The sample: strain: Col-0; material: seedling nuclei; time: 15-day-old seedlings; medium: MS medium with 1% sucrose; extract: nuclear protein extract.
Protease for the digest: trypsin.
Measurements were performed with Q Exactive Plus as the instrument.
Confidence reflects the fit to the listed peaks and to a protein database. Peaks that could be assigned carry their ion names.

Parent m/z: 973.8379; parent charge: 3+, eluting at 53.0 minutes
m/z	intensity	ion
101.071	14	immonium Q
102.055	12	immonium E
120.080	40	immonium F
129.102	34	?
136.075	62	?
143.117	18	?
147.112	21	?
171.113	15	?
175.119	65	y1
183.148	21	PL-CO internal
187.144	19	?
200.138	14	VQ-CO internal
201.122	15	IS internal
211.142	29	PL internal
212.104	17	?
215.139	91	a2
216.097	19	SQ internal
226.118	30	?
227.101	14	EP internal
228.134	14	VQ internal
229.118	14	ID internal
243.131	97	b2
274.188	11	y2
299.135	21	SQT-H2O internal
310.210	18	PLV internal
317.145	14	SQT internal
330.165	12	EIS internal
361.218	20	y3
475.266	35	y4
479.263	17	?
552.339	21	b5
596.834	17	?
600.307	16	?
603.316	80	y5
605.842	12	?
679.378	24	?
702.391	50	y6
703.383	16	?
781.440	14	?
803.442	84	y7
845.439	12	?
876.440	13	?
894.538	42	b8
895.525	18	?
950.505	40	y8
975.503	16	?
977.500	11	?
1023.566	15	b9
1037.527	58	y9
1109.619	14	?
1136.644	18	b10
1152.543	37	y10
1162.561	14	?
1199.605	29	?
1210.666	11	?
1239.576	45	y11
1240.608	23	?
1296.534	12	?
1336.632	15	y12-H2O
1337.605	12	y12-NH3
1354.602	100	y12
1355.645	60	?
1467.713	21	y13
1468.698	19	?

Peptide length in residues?
26 residues.

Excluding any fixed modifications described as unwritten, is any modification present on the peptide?
No, none.

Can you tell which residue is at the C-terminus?
Arginine (R)

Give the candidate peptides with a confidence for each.
IEPLVKVDEISQTIDSDSFTVQNSVR
Certainty: 0.99